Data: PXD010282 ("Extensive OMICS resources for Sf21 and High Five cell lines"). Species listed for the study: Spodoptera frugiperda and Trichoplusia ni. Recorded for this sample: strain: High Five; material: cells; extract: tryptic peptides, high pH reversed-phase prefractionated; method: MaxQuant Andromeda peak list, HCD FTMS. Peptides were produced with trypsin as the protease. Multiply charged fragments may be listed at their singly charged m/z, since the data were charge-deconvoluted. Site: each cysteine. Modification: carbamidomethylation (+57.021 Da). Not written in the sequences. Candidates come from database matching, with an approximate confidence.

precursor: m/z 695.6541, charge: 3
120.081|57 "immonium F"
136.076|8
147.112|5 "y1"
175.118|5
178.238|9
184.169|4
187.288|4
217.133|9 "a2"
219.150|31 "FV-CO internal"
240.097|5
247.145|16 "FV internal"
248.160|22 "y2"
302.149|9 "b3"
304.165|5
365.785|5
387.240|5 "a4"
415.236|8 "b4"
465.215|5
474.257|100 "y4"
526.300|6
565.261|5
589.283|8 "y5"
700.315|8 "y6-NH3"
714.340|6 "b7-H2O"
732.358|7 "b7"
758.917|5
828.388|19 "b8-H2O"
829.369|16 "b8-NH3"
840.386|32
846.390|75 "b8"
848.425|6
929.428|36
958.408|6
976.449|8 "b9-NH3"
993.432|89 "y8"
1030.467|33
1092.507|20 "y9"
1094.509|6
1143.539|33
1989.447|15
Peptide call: PFGLSTENFVM[Oxidation]EQDPETK
Chance of being right: 99%
Alternative assignments: nothing close
PTMs: oxidation on M11 | Formula: C91H137N21O33S | Calculated monoisotopic mass: 2083.9408 Da | Share of listed intensity explained: 69% | Bond coverage: 10 of 17 | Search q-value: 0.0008 | Order taken from the database: P1-G3, S5-E7, M11-Q13, P15-E16